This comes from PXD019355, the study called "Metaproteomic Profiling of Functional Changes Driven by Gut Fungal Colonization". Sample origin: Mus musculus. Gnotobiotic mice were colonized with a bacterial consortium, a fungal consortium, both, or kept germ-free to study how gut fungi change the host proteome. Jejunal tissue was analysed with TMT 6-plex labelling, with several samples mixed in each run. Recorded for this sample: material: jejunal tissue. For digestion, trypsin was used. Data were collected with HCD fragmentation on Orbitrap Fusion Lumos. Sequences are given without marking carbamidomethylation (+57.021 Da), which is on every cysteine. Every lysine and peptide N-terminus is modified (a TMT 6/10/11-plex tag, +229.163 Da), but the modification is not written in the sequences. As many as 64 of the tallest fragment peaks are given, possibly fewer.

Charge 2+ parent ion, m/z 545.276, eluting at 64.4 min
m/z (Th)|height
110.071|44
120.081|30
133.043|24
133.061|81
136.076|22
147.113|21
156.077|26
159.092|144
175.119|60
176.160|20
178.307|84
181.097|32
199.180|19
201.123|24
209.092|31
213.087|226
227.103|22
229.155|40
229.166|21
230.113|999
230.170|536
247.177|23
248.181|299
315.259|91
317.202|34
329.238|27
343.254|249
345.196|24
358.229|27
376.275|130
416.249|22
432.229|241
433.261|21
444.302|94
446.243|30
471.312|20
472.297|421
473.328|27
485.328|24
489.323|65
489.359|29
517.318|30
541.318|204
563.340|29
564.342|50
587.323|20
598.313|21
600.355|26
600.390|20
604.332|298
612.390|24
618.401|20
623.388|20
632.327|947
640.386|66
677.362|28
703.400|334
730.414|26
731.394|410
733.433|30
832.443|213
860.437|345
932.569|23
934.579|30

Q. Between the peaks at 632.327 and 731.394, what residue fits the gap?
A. The gap comes to 99.067. The residue that fits is valine (V), residue mass 99.068.

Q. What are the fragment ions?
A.
m/z 133.061: y1
m/z 230.113: y2
m/z 343.254: b1
m/z 472.297: b2
m/z 632.327: b3
m/z 731.394: b4
m/z 860.437: b5
m/z 213.087: y2-NH3
m/z 315.259: a1
m/z 444.302: a2
m/z 604.332: a3
m/z 703.400: a4
m/z 832.443: a5
m/z 209.092: internal EP-H2O
m/z 227.103: internal EP
m/z 133.043: immonium C(cam)
m/z 230.170: cleaved tag

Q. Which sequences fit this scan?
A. LECVEPN (prob. 95%)